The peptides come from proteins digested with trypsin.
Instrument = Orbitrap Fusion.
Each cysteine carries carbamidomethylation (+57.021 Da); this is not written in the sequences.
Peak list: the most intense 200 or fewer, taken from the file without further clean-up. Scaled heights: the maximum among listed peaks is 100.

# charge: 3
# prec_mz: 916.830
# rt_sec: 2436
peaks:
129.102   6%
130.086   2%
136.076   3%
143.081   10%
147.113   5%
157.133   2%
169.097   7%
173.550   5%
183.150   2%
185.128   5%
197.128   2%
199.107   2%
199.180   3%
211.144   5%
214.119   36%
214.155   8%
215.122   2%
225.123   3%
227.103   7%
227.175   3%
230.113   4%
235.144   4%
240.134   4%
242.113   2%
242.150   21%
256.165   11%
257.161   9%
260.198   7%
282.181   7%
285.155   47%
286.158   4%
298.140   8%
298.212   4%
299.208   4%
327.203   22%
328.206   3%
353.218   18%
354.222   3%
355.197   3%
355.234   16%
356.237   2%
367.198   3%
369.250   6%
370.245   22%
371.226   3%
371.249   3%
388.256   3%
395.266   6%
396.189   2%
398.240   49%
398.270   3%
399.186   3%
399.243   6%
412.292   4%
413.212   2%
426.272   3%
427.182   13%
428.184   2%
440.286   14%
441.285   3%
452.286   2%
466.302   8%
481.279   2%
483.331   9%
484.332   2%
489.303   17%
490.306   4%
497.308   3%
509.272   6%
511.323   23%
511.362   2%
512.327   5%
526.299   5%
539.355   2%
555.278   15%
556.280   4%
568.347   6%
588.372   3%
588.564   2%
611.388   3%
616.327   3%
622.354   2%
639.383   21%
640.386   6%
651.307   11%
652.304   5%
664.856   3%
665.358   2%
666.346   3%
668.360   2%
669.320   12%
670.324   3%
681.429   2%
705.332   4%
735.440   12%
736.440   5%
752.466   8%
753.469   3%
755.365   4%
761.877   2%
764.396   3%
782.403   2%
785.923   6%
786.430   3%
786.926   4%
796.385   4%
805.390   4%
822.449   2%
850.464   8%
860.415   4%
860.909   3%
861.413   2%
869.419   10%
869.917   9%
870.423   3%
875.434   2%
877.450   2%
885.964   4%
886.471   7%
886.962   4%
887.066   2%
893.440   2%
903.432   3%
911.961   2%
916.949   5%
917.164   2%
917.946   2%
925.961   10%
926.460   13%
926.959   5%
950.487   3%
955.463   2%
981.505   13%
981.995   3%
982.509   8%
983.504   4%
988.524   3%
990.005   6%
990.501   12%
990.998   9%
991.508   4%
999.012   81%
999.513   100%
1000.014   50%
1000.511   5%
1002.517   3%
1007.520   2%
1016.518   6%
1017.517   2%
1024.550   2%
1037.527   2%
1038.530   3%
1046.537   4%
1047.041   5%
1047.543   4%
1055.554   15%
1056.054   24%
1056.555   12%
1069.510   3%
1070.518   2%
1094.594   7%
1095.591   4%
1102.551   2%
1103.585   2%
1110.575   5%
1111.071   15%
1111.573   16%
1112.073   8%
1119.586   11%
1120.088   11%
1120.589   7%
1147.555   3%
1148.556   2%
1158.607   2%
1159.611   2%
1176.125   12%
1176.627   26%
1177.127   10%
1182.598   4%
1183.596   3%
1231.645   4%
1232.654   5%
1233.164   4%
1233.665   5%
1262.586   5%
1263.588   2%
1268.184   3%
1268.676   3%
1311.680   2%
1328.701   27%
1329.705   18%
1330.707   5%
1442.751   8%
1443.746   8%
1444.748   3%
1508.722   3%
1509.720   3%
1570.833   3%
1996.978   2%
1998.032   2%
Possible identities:
#1 AAAALLQIPEAEKNPHLMDFVTQIK 99%
Explained intensity: 77%; Bond coverage: 22 of 24; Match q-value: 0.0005; Measured neutral mass: 2747.468 Da; Stretches of unproven order: A11-E12
Fragment annotation: y_17^2+ isotope (999.51); y_17^2+ (999.01); y_17^2+ 2nd isotope (1000.01); b_5 (398.24); b_4 (285.16); b_3 (214.12); y_11 (1328.70); y_20^2+ isotope (1176.63); y_18^2+ isotope (1056.05); b_6 (511.32); internal AAAL (327.20); y_3-H2O (370.25); b_7 (639.38); internal LQ (242.15); y_11 isotope (1329.71); y_4 (489.30); internal LLQ (355.23); y_19-NH3^2+ isotope (1111.57); y_19-NH3^2+ (1111.07); internal PEAEK (555.28); y_18^2+ (1055.55); internal PEAE (427.18); y_8 (981.51); y_6 (735.44); y_17-NH3^2+ (990.50); y_20^2+ (1176.13); internal PEAEKN (669.32); y_18^2+ 2nd isotope (1056.56); y_19^2+ (1119.59); y_19^2+ isotope (1120.09); internal AAL (256.17); b_2 (143.08); y_20^2+ 2nd isotope (1177.13); y_17-NH3^2+ isotope (991.00); a_4 (257.16); a_6 (483.33); y_19-NH3^2+ 2nd isotope (1112.07); y_12 isotope (1443.75); internal LQ-CO (214.16); y_8 isotope (982.51); internal PEA (298.14); y_12 (1442.75); y_7 (850.46); b_8 (752.47); y_19^2+ 2nd isotope (1120.59); y_9 (1094.59); internal PE (227.10); y_2 (260.20); y_15^2+ isotope (886.47); b_7 isotope (640.39); b_5 isotope (399.24); y_17-H2O^2+ (990.01); internal AALL (369.25); y_1-H2O (129.10); y_13^2+ (785.92); y_19-H2O^2+ (1110.58); y_11 2nd isotope (1330.71); internal AL (185.13); y_1 (147.11); y_18-NH3^2+ (1047.04); y_10 2nd isotope (1233.67); y_17^2+ 3rd isotope (1000.51); b_6 isotope (512.33); y_10 isotope (1232.65); internal IP (211.14); y_6 isotope (736.44); y_10 (1231.65); y_8 2nd isotope (983.50); y_9 isotope (1095.59); y_17-NH3^2+ 2nd isotope (991.51); y_18-NH3^2+ isotope (1047.54); y_15^2+ (885.96); b_4 isotope (286.16); y_13^2+ 2nd isotope (786.93); internal TQ (230.11); internal ALL (298.21); y_4 isotope (490.31); internal PEAEK isotope (556.28); y_3-H2O isotope (371.25); y_5 (588.37); internal AAAL isotope (328.21); internal ALLQ (426.27); y_11^2+ (664.86); y_13 (1570.83); y_16^2+ (950.49); internal LL-CO (199.18); b_8 isotope (753.47); y_3 (388.26); y_22^2+ (1268.18); internal PEAEKN isotope (670.32); y_22^2+ isotope (1268.68); a_7 (611.39); y_12 2nd isotope (1444.75); y_3-NH3 (371.23); internal LL (227.18); y_10^2+ (616.33); y_13^2+ isotope (786.43); a_6 isotope (484.33); internal PE-CO (199.11); y_11-NH3 (1311.68); b_7-NH3 (622.35); b_19^2+ (1007.52); internal IP-CO (183.15); internal PEAE isotope (428.18); internal AL-CO (157.13); internal LLQ isotope (356.24); b_3 isotope (215.12); y_1-NH3 (130.09); internal LQIP (452.29); y_11^2+ isotope (665.36); y_15-NH3^2+ (877.45)